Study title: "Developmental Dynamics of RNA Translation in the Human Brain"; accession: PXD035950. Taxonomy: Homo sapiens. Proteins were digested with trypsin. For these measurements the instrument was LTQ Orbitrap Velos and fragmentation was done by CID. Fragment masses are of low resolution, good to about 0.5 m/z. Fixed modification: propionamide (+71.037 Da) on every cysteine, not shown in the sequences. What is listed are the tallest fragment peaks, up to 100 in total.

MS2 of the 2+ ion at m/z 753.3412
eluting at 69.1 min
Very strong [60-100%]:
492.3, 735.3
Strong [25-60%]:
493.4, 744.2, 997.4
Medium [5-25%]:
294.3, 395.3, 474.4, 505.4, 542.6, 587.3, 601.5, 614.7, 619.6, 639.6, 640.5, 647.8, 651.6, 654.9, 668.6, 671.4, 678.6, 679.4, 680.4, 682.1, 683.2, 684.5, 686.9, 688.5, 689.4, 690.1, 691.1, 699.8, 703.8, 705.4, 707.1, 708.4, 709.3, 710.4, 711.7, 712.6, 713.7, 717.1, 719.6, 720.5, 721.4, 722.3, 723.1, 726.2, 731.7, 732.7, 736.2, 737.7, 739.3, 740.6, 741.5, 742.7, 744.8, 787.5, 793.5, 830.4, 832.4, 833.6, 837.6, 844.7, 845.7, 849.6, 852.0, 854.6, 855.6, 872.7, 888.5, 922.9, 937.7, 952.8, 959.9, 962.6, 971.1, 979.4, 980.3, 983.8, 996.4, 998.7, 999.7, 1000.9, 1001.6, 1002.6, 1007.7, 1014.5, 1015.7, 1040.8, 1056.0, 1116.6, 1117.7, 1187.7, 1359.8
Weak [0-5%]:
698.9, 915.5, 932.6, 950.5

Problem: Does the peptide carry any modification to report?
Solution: Yes (oxidation on M6).

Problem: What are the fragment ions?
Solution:
* 294.3 = y(2)
* 395.3 = y(3)
* 474.4 = y(4)-H2O
* 492.3 = y(4)
* 493.4 = y(4) isotope
* 505.4 = b(5)
* 639.6 = y(5)
* 640.5 = y(5) isotope
* 651.6 = y(11)++
* 740.6 = y(6)
* 744.2 = prec-H2O++
* 837.6 = y(7)-NH3
* 849.6 = b(8)-H2O
* 854.6 = y(7)
* 855.6 = y(7) isotope
* 996.4 = b(9)-H2O
* 997.4 = b(9)-NH3
* 1001.6 = y(8)
* 1014.5 = b(9)
* 1116.6 = y(9)
* 1117.7 = y(9) isotope
* 1187.7 = y(10)
* 1359.8 = b(12)

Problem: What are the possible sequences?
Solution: FGNADM[+15.9949]NTFPTFK
Confidence: 0.99
Competing matches: none found